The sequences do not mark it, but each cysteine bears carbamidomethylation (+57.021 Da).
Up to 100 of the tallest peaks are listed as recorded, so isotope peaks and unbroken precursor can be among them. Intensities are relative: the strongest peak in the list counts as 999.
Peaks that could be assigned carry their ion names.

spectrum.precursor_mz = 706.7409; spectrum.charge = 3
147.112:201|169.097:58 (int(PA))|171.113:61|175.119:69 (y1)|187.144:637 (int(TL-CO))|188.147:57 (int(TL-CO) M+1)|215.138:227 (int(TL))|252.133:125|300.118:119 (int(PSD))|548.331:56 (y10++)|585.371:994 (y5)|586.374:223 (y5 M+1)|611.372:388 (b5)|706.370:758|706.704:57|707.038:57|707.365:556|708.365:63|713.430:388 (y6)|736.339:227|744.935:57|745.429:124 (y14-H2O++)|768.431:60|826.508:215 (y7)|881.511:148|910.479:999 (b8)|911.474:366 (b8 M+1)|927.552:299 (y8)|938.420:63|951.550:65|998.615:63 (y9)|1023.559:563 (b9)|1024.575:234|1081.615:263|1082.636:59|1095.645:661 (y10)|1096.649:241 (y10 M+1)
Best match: MRLPLPSDLPATLQPLVTR (99%)
Calculated monoisotopic mass: 2117.2031 Da | Precursor mass error: -1.0 ppm | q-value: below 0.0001

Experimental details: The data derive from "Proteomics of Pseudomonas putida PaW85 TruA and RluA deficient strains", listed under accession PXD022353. The analysed material came from Pseudomonas putida KT2440. Peptides were generated by digestion with trypsin. MS used: LTQ Orbitrap XL.